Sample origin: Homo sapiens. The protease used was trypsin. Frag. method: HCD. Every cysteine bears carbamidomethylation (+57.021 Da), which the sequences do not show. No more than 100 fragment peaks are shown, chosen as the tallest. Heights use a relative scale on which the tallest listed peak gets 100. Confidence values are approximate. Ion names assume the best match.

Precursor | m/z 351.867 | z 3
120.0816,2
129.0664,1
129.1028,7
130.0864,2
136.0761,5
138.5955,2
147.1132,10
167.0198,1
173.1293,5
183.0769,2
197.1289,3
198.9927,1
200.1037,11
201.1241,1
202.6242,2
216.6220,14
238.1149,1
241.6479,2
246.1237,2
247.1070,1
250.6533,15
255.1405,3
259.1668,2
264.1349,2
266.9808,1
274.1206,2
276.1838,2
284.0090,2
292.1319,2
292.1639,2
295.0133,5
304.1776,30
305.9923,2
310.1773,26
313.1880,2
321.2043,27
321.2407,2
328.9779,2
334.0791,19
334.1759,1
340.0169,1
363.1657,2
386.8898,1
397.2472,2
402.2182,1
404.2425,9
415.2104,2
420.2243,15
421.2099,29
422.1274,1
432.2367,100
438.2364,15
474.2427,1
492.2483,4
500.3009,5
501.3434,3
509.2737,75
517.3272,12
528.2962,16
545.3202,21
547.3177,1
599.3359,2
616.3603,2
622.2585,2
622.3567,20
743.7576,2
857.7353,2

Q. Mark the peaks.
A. y1 +K 147.1132; y2 +Y 310.1773; y3 +Q 438.2364; y4 +A 509.2737; y4(2+) 255.1405; y5 +I 622.3567; b2 +RF 304.1776; b3 +Q 432.2367; b3(2+) 216.6220; b4 +I 545.3202; b5 +A 616.3603; y1-H2O 129.1028; y1-NH3 130.0864; y2-H2O 292.1639; y3-H2O 420.2243; y3-NH3 421.2099; y4-NH3 492.2483; b3-NH3 415.2104; b4-NH3 528.2962; b5-NH3 599.3359; a2 276.1838; a3 404.2425; a4 517.3272; int AQ 200.1037; int QY-CO 264.1349; int QY 292.1319; int QIA 313.1880; int AQY 363.1657; F immonium 120.0816; Y immonium 136.0761

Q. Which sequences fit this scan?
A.
* RFQIAQYK - 0.99

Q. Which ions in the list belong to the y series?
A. y1, y2, y3, y4 and y5.